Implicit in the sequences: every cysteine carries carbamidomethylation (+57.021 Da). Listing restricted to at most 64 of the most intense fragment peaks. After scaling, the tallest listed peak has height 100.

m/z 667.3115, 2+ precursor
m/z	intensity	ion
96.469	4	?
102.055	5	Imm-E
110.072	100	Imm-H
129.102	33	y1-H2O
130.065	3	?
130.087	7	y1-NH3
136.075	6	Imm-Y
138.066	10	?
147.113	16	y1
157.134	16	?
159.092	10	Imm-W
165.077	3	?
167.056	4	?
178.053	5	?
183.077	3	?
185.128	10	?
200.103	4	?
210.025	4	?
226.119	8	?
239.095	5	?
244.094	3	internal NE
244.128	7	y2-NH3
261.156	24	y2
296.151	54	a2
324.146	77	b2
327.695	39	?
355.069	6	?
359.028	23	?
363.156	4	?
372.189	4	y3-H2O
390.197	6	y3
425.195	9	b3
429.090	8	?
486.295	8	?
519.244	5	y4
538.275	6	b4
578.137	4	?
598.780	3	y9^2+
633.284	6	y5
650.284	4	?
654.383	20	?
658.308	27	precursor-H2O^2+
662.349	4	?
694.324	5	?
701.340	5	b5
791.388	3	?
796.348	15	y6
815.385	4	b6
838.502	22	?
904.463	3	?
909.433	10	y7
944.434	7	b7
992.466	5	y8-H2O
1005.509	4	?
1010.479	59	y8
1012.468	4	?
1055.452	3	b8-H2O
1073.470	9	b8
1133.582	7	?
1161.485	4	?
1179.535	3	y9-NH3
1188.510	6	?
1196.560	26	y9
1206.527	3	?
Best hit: HWTIYNEENK
Estimated probability: 0.99
Calculated monoisotopic mass: 1332.6099 Da
Share of listed intensity explained: 68%
Bond coverage: 9 of 9
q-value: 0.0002
Order not shown by the fragments: none

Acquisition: Organisms in this study: Caenorhabditis briggsae and Pristionchus pacificus. Sample conditions: material: whole animals (gravid adults); genotype: wild type; treatment: IgG control (rabbit IgG); time: adult; extract: immunoprecipitation. The sample was digested using trypsin. Mass spectrometer: Q Exactive Plus. Fragmentation method: HCD.